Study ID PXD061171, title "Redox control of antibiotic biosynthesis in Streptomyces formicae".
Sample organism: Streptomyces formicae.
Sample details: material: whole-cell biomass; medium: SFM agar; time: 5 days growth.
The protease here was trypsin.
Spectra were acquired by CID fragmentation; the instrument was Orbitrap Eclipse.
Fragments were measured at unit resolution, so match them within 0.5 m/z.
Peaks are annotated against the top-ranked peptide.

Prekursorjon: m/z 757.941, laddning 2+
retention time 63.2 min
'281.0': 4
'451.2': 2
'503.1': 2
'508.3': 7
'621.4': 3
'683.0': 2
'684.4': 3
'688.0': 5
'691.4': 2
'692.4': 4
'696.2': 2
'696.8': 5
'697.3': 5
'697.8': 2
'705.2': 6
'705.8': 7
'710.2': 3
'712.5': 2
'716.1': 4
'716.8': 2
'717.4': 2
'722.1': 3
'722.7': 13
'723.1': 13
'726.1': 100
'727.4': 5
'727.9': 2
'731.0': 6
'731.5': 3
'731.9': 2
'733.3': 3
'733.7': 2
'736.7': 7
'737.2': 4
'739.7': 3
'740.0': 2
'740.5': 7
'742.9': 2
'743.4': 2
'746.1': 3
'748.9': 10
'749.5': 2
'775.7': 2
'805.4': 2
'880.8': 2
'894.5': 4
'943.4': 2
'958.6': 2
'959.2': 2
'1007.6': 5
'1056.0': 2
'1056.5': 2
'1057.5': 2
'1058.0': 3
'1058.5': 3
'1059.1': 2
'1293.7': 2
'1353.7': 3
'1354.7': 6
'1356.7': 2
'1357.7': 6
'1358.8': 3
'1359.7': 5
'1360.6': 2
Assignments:
mz,ion
508.3,y(2)
621.4,y(3)
710.2,b(3)
894.5,b(5)
1007.6,b(6)
805.4,b(4)-H2O
748.9,precursor-H2O²⁺
Rank 1: (tmtpro)-M(ox)EELAIGK(tmtpro) 90%
PTMs: a TMTpro tag on the N-terminus, oxidation on M1 and a TMTpro tag on K8
Matched intensity: 11%
Bond coverage: 3 of 7
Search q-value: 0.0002
Protein: Chaperone protein ClpB (clpB, A0A291QCB4)
Order not shown by the fragments: M1-E3, L4-A5, G7-K8